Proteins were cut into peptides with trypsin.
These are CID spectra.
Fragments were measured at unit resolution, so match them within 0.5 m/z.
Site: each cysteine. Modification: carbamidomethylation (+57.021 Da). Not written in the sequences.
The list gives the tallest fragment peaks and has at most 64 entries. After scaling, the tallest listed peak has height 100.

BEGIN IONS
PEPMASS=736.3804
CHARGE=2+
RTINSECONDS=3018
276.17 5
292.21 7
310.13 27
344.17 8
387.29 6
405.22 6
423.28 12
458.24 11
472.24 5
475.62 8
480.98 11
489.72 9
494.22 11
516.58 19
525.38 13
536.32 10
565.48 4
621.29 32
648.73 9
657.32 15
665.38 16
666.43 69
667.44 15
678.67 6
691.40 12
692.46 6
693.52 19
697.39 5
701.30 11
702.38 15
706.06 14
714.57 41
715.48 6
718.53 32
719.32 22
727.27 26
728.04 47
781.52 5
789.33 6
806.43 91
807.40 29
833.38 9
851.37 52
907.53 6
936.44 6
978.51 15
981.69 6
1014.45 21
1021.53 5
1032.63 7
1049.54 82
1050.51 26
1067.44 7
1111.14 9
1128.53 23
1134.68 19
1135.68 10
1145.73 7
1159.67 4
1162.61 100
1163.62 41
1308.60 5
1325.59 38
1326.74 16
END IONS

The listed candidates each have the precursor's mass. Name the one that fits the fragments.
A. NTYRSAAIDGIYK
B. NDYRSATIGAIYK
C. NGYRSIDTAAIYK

Answer: C
Matches (b and y ions) = 7 for A, 9 for B and 16 for C.

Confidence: confident
Matched peaks: 310.13: y2, 423.28: y3, 494.22: y4, 565.48: y5, 666.43: y6, 781.52: y7, 981.69: y9, 691.40: b6, 806.43: b7, 907.53: b8, 978.51: b9, 489.72: b9 2+, 1049.54: b10, 525.38: b10 2+, 1162.61: b11, 1325.59: b12, 292.21: y2-H2O, 405.22: y3-H2O, 789.33: b7-NH3, 1032.63: b10-NH3, 1145.73: b11-NH3, 1308.60: b12-NH3, 1021.53: a10, 727.27: parent-H2O 2+, 667.44: y6 isotope, 692.46: b6 isotope, 807.40: b7 isotope, 1050.51: b10 isotope, 1163.62: b11 isotope, 1326.74: b12 isotope